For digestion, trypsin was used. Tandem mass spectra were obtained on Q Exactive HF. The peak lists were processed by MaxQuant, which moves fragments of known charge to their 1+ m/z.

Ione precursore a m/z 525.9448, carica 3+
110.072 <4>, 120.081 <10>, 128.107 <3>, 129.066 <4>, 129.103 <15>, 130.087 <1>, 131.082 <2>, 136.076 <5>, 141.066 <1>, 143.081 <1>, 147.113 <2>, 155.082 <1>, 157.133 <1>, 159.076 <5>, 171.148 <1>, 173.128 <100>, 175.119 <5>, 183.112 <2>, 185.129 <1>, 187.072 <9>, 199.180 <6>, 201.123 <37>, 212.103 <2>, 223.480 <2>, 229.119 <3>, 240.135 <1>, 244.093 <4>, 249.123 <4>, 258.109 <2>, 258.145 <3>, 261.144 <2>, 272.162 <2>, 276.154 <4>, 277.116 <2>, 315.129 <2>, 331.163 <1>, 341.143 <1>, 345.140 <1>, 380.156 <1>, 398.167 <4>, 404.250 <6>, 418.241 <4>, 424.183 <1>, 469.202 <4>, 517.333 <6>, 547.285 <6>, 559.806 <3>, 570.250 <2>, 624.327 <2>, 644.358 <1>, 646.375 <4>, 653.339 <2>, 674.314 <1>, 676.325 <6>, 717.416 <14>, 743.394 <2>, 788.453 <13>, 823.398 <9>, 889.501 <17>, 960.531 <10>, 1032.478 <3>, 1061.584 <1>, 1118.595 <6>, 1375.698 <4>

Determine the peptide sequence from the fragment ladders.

The precursor at m/z 525.9448, charge 3+, has a neutral mass of 1574.813 Da.

Start at 19.018 (water plus a proton) and follow the y series from the C-terminus:
y1 147.113: +128.095 = K
y2 276.154: +129.041 = E
y3 404.250: +128.096 = K
y4 517.333: +113.083 = L/I
y5 646.375: +129.042 = E
y6 717.416: +71.041 = A
y7 788.453: +71.037 = A
y8 889.501: +101.048 = T
y9 960.531: +71.030 = A
y10 1061.584: +101.053 = T
y11 1118.595: +57.011 = G
y? 1375.698: +257.103 = possibly A + W, or C(+57.02) + P, or E + Q
What is left from the last y ion to MH+: 200.12 = possibly L/I + S, or T + V

Reading from the N-terminal end, the b series starts at a proton (1.007):
b2 201.123: +200.116 = possibly L/I + S, or T + V
b3 272.162: +71.039 = A

From b 272.162, y 1118.595 and the neutral mass: 186.07 = possibly W, or A + D, or E + G

That gives [200.116 Da]A[186.07 Da]GTATAAELKEK; these steps do not settle the rest. L stands for leucine or isoleucine, which have the same mass.

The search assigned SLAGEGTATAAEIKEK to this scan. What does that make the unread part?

200.116 Da is SL, whose residues add up to 200.116.
186.07 Da is GE, whose residues add up to 186.064.
Peptide mass: 1574.815 Da (calculated).

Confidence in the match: 99%
Identified fragments:
internal AG	129.066
y(1)-H2O	129.103
y(1)-NH3	130.087
internal GT-CO	131.082
internal GT-H2O	141.066
internal AA	143.081
y(1)	147.113
internal LA-CO	157.133
internal GT	159.076
a(2)	173.128
b(2)-H2O	183.112
internal LA	185.129
internal GE	187.072
b(2)	201.123
internal GEG	244.093
internal AGE	258.109
y(2)-H2O	258.145
b(3)	272.162
y(2)	276.154
internal AGEG	315.129
internal GTAT	331.163
internal GEGT	345.140
y(3)	404.250
y(4)	517.333
y(11)++	559.806
y(12)++	624.327
y(5)	646.375
y(6)	717.416
y(7)	788.453
y(8)	889.501
y(9)	960.531
y(10)	1061.584
y(11)	1118.595
y(14)	1375.698